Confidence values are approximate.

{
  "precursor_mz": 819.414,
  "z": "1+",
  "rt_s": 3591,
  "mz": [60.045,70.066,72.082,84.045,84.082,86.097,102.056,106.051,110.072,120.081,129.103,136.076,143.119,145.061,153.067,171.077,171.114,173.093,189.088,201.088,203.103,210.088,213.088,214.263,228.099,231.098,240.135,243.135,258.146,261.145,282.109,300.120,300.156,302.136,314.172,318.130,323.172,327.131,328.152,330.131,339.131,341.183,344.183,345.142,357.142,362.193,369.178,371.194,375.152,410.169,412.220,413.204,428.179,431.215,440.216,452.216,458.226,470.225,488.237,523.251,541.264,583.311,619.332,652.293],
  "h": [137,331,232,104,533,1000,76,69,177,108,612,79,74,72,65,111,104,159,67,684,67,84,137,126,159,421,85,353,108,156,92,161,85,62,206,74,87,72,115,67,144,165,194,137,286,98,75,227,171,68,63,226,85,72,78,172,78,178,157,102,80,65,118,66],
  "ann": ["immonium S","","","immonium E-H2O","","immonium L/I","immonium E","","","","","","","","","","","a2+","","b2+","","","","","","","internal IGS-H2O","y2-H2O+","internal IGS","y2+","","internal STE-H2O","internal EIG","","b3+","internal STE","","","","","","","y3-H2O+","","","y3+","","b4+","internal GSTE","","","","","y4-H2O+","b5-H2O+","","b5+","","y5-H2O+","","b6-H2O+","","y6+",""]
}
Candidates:
* AEIGSTEI | confident, 99%
PTMs: none
Elemental formula: C34H58N8O15
Calculated mass: 818.4022 Da
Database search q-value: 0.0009
Taxon: Homo sapiens
Order not fixed by the main ion series: A1-E2, E7-I8

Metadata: Source organism: Homo sapiens. The spectra come from peptides that were not subjected to protease digestion. Acquisition details: instrument Q Exactive HF, fragmentation HCD.